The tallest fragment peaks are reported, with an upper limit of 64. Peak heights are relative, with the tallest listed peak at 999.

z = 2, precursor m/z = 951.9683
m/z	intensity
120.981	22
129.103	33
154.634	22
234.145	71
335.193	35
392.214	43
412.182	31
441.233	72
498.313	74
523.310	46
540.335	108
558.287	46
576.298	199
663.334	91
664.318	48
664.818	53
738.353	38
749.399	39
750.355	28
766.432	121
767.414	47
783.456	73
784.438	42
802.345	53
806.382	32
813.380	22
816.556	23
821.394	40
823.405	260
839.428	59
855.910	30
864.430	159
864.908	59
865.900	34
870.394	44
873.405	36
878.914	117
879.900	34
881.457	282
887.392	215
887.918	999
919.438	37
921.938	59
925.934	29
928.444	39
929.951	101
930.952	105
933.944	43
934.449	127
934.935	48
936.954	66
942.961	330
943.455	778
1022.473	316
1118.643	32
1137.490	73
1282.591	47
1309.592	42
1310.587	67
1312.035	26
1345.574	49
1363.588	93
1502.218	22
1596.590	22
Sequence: RVQRPEDASGGSSPSGTSK [99%]
Monoisotopic mass: 1901.9191 Da | Protein match: Ena/VASP-like protein (EVL, Q9UI08) | Residues: 234-252 | Organism: Homo sapiens | Precursor neutral mass: 1901.922 Da | Stretches of unproven order: R1-R4, P5-E6, A8-G11, P14-S15
Peak identities:
120.981	22	none
129.103	33	y1-H2O
154.634	22	none
234.145	71	y2
335.193	35	y3
392.214	43	y4
412.182	31	none
441.233	72	none
498.313	74	none
523.310	46	b4-NH3
540.335	108	b4
558.287	46	y6-H2O
576.298	199	y6
663.334	91	y7
664.318	48	b13++
664.818	53	b13++ 13C
738.353	38	none
749.399	39	b6-NH3
750.355	28	y8
766.432	121	b6
767.414	47	none
783.456	73	none
784.438	42	none
802.345	53	none
806.382	32	none
813.380	22	none
816.556	23	none
821.394	40	none
823.405	260	none
839.428	59	none
855.910	30	none
864.430	159	b7-NH3
864.908	59	y18-H2O++
865.900	34	none
870.394	44	b18-NH3++
873.405	36	none
878.914	117	b18++
879.900	34	none
881.457	282	b7
887.392	215	none
887.918	999	none
919.438	37	none
921.938	59	none
925.934	29	none
928.444	39	none
929.951	101	none
930.952	105	none
933.944	43	none
934.449	127	none
934.935	48	none
936.954	66	none
942.961	330	precursor-H2O++
943.455	778	precursor-NH3++
1022.473	316	y12
1118.643	32	none
1137.490	73	y13
1282.591	47	none
1309.592	42	none
1310.587	67	none
1312.035	26	none
1345.574	49	y15-H2O
1363.588	93	y15
1502.218	22	none
1596.590	22	none

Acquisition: This one is from Homo sapiens. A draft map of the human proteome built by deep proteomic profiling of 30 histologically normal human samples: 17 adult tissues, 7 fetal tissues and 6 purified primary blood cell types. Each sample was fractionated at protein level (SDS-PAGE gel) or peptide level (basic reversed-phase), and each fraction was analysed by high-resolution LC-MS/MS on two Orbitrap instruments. Experimental condition: clinical group: histologically normal; time: adult; material: B cells; extract: SDS-PAGE gel protein fractionation; method: gel fractionation, LTQ Orbitrap Elite; fraction: 14. Peptides were generated by digestion with trypsin. Ion dissociation was performed by HCD.